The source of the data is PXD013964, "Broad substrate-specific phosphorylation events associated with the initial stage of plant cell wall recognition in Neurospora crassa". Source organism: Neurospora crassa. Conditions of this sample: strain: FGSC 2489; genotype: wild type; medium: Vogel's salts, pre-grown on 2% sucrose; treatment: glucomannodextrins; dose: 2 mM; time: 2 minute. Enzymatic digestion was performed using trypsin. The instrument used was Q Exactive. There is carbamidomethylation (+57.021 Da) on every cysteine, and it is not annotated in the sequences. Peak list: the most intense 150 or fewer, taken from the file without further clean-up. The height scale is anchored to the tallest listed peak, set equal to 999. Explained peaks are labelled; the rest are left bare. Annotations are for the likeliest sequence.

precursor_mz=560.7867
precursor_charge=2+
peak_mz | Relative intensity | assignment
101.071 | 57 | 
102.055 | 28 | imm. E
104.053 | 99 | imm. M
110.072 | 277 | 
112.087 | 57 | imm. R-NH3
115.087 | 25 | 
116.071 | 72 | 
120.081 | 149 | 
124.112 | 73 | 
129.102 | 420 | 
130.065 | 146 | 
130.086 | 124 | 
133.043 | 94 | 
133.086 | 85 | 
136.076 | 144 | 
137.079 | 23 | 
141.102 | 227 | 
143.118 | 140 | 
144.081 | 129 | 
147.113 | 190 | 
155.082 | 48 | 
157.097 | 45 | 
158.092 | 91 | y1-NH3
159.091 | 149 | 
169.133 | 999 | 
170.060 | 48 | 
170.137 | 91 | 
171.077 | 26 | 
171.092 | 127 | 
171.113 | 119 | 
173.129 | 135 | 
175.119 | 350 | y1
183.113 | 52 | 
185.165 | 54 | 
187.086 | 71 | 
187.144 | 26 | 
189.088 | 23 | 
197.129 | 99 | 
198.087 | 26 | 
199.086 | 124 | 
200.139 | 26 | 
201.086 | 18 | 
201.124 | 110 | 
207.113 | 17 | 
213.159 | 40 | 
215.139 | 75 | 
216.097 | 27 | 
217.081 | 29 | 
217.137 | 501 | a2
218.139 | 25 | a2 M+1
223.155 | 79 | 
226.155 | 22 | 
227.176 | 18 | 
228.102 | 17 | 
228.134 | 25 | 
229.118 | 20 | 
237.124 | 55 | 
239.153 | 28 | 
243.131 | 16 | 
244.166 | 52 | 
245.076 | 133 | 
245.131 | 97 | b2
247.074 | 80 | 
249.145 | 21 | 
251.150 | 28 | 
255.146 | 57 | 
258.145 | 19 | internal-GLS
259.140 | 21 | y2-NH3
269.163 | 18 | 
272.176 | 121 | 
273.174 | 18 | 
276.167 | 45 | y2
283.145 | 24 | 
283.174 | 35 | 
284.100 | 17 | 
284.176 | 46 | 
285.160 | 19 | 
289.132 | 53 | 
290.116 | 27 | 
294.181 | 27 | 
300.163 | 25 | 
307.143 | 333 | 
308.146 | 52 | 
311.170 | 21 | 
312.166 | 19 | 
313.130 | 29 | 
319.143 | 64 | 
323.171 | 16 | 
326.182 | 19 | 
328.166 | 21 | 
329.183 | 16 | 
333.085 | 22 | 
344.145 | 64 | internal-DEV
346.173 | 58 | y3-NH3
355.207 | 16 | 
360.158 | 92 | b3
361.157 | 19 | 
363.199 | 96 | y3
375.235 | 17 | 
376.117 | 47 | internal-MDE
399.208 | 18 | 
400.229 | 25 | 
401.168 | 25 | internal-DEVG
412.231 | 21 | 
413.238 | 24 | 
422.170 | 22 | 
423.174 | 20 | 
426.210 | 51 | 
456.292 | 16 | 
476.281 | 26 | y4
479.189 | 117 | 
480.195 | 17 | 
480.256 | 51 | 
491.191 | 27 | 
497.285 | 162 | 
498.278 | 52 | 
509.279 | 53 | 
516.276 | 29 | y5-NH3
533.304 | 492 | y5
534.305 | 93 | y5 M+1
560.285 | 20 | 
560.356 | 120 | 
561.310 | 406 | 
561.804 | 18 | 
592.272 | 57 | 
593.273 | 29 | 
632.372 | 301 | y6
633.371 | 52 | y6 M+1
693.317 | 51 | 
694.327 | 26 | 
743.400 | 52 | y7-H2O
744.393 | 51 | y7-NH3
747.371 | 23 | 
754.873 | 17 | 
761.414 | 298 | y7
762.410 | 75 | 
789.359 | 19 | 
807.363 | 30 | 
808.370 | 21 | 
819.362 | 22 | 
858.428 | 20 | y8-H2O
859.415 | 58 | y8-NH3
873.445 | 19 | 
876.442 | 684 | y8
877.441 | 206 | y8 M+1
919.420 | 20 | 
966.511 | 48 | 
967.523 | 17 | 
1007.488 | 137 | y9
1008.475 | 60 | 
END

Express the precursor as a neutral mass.
1119.559 Da, obtained as 2 × (m/z − 1.00728).

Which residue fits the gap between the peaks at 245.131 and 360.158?
The interval measures 115.027 and matches aspartate (D), residue mass 115.027.

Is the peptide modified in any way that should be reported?
No modification to report.

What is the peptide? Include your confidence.
LMDEVGLSTR
Estimated probability: 0.99